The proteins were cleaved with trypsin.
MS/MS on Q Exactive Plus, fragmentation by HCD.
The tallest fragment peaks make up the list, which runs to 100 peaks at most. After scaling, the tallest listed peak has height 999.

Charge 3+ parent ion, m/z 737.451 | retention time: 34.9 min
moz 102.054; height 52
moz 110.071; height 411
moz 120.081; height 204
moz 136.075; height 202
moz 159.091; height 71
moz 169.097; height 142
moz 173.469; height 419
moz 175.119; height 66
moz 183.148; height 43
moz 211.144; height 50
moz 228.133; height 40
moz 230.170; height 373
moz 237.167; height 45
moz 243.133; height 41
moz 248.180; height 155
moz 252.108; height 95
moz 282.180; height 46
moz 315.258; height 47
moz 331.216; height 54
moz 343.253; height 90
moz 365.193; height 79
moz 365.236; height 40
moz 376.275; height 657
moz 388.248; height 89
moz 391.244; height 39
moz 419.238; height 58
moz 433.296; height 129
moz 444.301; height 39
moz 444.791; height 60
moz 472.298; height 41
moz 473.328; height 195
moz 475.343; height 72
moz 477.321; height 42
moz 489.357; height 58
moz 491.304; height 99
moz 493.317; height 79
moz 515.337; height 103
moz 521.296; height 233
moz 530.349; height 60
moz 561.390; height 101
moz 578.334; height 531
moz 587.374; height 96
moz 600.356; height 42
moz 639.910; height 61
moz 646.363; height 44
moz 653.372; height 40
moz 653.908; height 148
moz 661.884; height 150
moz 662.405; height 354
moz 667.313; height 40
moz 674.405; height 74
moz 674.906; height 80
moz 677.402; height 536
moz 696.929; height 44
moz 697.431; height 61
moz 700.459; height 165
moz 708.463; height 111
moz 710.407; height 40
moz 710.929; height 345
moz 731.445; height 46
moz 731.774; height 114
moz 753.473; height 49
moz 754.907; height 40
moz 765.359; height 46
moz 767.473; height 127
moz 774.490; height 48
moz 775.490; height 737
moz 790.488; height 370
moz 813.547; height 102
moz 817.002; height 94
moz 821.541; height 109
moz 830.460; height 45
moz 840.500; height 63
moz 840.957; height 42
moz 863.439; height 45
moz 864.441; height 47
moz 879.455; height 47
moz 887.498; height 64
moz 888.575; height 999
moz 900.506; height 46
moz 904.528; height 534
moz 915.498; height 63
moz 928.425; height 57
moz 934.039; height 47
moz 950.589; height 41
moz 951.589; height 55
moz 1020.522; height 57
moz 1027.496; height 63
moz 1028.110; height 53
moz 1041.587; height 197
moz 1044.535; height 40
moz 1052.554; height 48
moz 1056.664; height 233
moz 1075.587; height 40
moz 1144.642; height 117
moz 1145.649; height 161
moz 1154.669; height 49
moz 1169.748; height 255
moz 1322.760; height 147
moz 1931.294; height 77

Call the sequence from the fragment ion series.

The precursor has m/z 737.451 and charge 3+, which gives a neutral mass of 2209.331 Da.

y ladder, read from the C-terminal end, beginning with water plus a proton (19.018):
y1 376.275: +357.257 = K(+229.16)
y2 491.304: +115.029 = D
y3 578.334: +87.030 = S
y4 677.402: +99.068 = V
y5 790.488: +113.086 = L/I
y6 904.528: +114.040 = N
y7 1041.587: +137.059 = H
y8 1154.669: +113.082 = L/I
y10 1322.760: +168.091 = a gap consistent with A + P
From the final y ion to the whole peptide (MH+): 887.58 = a stretch of undetermined residues

b-ion ladder, read starting at the N-terminus, from a single proton (1.007):
b1 331.216: +330.209 = T with the terminal +229.16
b2 444.301: +113.085 = L/I
b3 515.337: +71.036 = A
b4 662.405: +147.068 = F
b5 775.490: +113.085 = L/I
b6 888.575: +113.085 = L/I
b8 1056.664: +168.089 = a gap consistent with A + P
b9 1169.748: +113.084 = L/I

Sequence with mass gaps: [TMT6plex]-TLAFLL[168.089 Da]LHNLVSDK[TMT6plex]. L is written for L/I.

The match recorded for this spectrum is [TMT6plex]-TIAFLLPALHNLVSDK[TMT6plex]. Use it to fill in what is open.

- PA: calculated 168.090, observed 168.089
Its calculated mass is 2209.324 Da, and the precursor gives 2209.331.

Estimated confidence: 0.99
Peaks accounted for: 888.58 = b6, 775.49 = b5, 376.28 = y1, 677.40 = y4, 904.53 = y6, 578.33 = y3, 110.07 = Imm-H, 230.17 = cleaved tag, 790.49 = y5, 662.41 = b4, 710.93 = b11^2+, 1169.75 = b9, 1056.66 = b8, 521.30 = y7^2+, 120.08 = Imm-F, 1041.59 = y7, 661.88 = y10^2+, 653.91 = b10^2+, 1322.76 = y10, 169.10 = int(PA), 767.47 = b12^2+, 731.77 = prec-NH3^3+, 515.34 = b3, 491.30 = y2, 252.11 = int(HN), 817.00 = b13^2+, 365.19 = int(LHN), 887.50 = y6-NH3, 419.24 = int(PALH), 331.22 = b1, 211.14 = int(LP), 1154.67 = y8, 731.45 = prec-H2O^3+, 282.18 = int(LPA), 646.36 = int(PALHNL), 183.15 = int(LP-CO), 228.13 = int(NL), 653.37 = y10-NH3^2+, 444.30 = b2